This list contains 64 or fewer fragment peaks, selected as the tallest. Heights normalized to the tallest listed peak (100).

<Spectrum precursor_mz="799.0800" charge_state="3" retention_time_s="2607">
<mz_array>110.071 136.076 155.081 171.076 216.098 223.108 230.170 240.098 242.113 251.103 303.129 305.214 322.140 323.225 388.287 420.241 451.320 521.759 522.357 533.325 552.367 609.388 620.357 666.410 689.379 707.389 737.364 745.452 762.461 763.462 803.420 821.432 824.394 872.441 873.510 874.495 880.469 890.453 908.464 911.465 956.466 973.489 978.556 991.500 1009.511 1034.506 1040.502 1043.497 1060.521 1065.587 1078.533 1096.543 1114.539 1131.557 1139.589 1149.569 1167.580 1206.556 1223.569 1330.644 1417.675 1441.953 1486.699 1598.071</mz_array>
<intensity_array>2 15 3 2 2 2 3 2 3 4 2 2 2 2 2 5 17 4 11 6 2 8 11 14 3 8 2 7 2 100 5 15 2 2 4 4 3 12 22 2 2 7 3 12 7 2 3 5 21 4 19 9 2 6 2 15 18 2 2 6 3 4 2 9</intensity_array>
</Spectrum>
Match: (tmtpro)-DLSSNSTSAYSSQPGSAK(tmtpro)
Reliability: 0.99
PTMs: a TMTpro tag on the N-terminus and a TMTpro tag on K18 | Chemical formula: C88[13C]14H165N23[15N]4O38 | Calculated monoisotopic mass: 2394.2160 Da | Bonds covered: 16 of 17 | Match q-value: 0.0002 | Protein's organism: Rattus norvegicus
Peak identities:
| m/z | ion |
|---|---|
| 136.076 | imm(Y) |
| 155.081 | int. PG |
| 216.098 | int. SQ |
| 223.108 | int. YS-CO |
| 242.113 | int. PGS |
| 251.103 | int. YS |
| 303.129 | int. NST |
| 305.214 | cleaved tag |
| 322.140 | int. SAY |
| 420.241 | b1 |
| 451.320 | y1 |
| 522.357 | y2 |
| 533.325 | b2 |
| 609.388 | y3 |
| 620.357 | b3 |
| 666.410 | y4 |
| 689.379 | b4-H2O |
| 707.389 | b4 |
| 745.452 | y5-H2O |
| 763.462 | y5 |
| 803.420 | b5-H2O |
| 821.432 | b5 |
| 873.510 | y6-H2O |
| 874.495 | y6-NH3 |
| 880.469 | a6 |
| 890.453 | b6-H2O |
| 908.464 | b6 |
| 978.556 | y7 |
| 991.500 | b7-H2O |
| 1009.511 | b7 |
| 1065.587 | y8 |
| 1078.533 | b8-H2O |
| 1096.543 | b8 |
| 1139.589 | a9 |
| 1149.569 | b9-H2O |
| 1167.580 | b9 |
| 1330.644 | b10 |
| 1417.675 | b11 |
| 1486.699 | b12-H2O |

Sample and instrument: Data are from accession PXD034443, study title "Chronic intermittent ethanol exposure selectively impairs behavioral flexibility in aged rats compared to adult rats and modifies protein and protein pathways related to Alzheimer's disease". The biological source of the sample is Rattus norvegicus. Experimental condition: material: hippocampus; time: young adult (8 weeks old at start); tmt mix: ethanol gavage and water gavage rats; fraction: 24. Proteolysis: trypsin. Instrument for these spectra: Q Exactive HF.